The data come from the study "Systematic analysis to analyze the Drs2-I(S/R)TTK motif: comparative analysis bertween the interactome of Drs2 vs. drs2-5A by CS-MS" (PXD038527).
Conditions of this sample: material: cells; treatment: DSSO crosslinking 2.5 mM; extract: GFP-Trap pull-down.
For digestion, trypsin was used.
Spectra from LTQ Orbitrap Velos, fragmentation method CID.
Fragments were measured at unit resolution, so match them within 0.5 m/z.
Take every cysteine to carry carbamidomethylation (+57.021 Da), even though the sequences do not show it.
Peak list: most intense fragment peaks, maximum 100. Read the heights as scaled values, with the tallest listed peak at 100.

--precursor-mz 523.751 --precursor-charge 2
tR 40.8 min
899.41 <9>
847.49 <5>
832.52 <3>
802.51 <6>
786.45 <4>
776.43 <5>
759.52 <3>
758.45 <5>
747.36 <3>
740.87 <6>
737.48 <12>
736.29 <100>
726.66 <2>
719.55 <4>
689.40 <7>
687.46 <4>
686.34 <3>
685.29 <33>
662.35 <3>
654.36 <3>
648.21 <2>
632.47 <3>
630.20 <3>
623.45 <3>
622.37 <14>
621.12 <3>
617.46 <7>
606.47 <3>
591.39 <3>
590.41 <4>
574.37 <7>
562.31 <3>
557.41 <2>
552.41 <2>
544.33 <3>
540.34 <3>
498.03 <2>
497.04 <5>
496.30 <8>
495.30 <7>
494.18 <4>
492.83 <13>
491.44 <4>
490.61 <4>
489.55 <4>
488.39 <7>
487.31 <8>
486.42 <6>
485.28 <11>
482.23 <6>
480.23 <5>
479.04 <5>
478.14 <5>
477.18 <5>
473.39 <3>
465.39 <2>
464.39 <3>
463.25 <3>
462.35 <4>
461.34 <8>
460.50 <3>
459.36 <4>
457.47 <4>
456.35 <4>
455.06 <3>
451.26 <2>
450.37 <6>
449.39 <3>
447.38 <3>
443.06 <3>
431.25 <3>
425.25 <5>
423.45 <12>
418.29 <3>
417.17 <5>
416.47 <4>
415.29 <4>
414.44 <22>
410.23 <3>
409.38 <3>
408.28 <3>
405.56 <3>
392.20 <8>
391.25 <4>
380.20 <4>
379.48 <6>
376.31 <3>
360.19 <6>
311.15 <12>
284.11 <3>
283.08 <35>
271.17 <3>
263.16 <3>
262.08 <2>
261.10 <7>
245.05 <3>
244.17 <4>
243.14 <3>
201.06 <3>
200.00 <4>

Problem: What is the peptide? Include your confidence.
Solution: FYNDFVNK
ID confidence: 99%

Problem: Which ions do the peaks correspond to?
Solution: y2-H2O 243.14 | y2 261.10 | a2 283.08 | b2 311.15 | y3 360.19 | b3 425.25 | y5 622.37 | y5 iso1 623.45 | y6 736.29 | y6 iso1 737.48 | y7 899.41